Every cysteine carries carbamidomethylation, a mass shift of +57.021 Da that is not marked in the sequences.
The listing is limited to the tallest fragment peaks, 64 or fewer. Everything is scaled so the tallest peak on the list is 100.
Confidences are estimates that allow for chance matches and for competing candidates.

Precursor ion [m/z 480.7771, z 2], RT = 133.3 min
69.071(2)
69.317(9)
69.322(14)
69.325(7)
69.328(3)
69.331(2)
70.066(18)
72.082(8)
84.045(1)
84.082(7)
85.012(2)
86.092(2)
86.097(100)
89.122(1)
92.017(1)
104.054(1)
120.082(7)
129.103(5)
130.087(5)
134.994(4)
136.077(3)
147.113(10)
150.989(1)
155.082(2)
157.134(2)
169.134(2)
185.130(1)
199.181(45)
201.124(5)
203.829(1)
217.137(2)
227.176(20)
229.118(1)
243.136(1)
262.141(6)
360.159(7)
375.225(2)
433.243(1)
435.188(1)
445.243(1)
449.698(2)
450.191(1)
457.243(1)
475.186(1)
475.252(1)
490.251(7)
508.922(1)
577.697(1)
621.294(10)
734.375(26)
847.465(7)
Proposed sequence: ILLMDLN(deam)K - 99%
PTMs: deamidation on N7; Calculated monoisotopic mass: 959.5362 Da; Precursor mass error: +3.6 ppm; Share of listed intensity explained: 71%; Backbone bonds with an ion: 7 of 7; Source protein: Serum paraoxonase/arylesterase 1 (Pon1, P52430); Residues: 85-92
What each peak is:
  147.113 y1
  262.141 y2
  375.225 y3
  490.251 y4
  621.294 y5
  734.375 y6
  847.465 y7
  227.176 b2
  129.103 y1-18
  130.087 y1-17
  199.181 a2
  201.124 int(DL-28)
  229.118 int(DL)
  360.159 int(LMD)
  475.186 int(MDLN(deam))
  84.082 K-17 immonium
  86.097 L/I immonium
  104.054 M immonium

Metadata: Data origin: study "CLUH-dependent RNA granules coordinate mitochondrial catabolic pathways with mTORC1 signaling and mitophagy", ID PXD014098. Sample organism: Mus musculus. Recorded for this sample: material: primary hepatocytes; genotype: liver-specific Cluh knockout. Digestion enzyme: trypsin. The mass spectrometer used was Q Exactive, with HCD as the fragmentation method.